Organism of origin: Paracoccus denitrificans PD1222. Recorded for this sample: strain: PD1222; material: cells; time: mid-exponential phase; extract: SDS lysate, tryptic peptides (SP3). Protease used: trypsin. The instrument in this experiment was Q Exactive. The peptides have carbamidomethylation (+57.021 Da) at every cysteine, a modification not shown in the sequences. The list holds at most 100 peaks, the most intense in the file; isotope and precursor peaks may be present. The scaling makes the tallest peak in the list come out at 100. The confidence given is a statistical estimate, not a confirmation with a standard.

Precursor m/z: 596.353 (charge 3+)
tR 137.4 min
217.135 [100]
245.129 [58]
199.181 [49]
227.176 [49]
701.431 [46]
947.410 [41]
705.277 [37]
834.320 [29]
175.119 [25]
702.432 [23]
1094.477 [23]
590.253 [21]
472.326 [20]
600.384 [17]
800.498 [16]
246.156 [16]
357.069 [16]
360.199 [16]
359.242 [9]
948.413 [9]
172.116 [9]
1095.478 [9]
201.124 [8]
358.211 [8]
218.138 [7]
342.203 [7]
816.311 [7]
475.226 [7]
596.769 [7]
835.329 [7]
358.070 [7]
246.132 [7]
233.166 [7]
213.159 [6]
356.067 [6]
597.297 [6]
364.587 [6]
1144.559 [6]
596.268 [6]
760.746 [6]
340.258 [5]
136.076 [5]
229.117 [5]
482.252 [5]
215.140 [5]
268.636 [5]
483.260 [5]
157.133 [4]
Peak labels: y1 +R = 175.119 | y2 +A = 246.156 | y3 +I = 359.242 | y4 +L = 472.326 | y5 +Q = 600.384 | y6 +T = 701.431 | y7 +V = 800.498 | b2 +LL = 227.176 | b3 +I = 340.258 | a2 = 199.181 | int(IID) = 342.203 | y6 iso1 = 702.432
Plausible peptides:
* LLIIDFGSQVTQLIAR (prob. 99%)
Modifications: none
Elemental formula: C82H139N21O23
Monoisotopic mass: 1786.0353 Da
Explained intensity: 36%
From protein: GMP synthase [glutamine-hydrolyzing] (guaA, A1B8B9)
Location: 7-22
Taxon: Paracoccus denitrificans